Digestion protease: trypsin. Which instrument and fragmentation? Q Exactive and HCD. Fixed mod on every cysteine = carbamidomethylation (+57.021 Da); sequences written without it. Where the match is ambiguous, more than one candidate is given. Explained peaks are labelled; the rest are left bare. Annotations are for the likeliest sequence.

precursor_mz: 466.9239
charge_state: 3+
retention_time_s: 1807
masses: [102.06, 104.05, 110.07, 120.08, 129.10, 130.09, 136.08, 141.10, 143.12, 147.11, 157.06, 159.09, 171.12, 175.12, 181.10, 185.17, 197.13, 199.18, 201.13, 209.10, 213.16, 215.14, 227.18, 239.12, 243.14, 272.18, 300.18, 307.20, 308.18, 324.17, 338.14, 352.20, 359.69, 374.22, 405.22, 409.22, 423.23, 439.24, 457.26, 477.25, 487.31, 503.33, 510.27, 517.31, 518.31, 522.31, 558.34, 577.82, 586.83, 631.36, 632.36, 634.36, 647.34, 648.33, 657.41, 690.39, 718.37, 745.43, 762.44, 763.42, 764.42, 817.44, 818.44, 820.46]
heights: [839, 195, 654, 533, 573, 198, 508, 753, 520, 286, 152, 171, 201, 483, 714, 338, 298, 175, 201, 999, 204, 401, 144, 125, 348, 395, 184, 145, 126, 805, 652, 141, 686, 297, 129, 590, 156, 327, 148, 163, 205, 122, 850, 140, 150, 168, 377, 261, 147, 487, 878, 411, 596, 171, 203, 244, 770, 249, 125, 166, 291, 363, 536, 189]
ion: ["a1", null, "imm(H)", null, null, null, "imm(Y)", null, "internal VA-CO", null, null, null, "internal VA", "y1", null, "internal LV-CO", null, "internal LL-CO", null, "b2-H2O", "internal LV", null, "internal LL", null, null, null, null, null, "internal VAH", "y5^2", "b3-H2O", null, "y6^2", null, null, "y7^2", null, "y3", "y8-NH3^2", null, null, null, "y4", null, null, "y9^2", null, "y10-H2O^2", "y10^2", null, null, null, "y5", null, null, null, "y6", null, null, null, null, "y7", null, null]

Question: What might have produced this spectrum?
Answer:
- EPELLVAHAYTR	99%

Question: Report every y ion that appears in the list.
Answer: y1, y3, y4, y5, y6, y7, y9 and y10.